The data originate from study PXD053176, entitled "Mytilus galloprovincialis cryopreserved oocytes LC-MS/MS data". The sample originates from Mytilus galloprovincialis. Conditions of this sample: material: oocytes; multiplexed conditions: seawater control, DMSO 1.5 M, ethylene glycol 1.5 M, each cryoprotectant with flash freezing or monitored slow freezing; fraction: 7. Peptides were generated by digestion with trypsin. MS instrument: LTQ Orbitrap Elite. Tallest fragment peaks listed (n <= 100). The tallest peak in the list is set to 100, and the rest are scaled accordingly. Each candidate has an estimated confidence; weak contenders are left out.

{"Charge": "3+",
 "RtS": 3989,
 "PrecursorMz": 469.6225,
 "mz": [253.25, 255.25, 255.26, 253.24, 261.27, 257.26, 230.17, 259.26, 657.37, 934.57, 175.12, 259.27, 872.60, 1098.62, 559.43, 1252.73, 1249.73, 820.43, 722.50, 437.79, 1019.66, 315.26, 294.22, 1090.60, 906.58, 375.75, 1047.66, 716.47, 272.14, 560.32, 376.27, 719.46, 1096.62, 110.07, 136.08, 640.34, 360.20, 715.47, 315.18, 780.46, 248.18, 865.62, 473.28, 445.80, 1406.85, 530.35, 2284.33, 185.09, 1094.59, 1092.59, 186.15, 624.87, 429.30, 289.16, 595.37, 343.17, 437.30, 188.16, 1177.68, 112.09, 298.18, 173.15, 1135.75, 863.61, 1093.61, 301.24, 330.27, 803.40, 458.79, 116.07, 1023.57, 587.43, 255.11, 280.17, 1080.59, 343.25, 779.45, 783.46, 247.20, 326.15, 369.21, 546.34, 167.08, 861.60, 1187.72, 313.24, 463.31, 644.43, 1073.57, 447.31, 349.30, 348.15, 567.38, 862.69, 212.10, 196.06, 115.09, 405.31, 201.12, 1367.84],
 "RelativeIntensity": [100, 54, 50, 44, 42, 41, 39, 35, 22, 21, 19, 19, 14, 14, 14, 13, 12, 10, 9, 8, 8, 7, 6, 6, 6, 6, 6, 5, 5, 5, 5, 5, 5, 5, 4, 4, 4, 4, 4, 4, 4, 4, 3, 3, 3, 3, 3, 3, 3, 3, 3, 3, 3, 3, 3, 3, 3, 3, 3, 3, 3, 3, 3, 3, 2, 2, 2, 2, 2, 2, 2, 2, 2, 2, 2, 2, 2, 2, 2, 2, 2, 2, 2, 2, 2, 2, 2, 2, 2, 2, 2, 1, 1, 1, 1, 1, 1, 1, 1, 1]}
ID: [+229.1629]-K[+229.1629]YPSIANR - firm
Chemical formula: C58[13C]8H109N15[15N]2O16 | Precursor error: +0.7 ppm | Share of listed intensity explained: 26% | Cleavages seen: 7 of 7 | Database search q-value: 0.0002 | Neutral mass: 1405.846 Da | Residues the ladder does not order: none
Peaks accounted for: 175.12 = y1 +R | 289.16 = y2 +N | 360.20 = y3 +A | 473.28 = y4 +I | 560.32 = y5 +S | 657.37 = y6 +P | 820.43 = y7 +Y | 587.43 = b1 +[+229.1629]-K[+229.1629] | 294.22 = b1++ | 375.75 = b2++ +Y | 934.57 = b4 +PS | 1047.66 = b5 +I | 272.14 = y2-NH3 | 343.17 = y3-NH3 | 640.34 = y6-NH3 | 803.40 = y7-NH3 | 458.79 = b4-H2O++ | 559.43 = a1 | 722.50 = a2 | 906.58 = a4 | 1019.66 = a5 | 1406.85 = parent | 112.09 = immonium R-NH3 | 136.08 = immonium Y | 230.17 = intact tag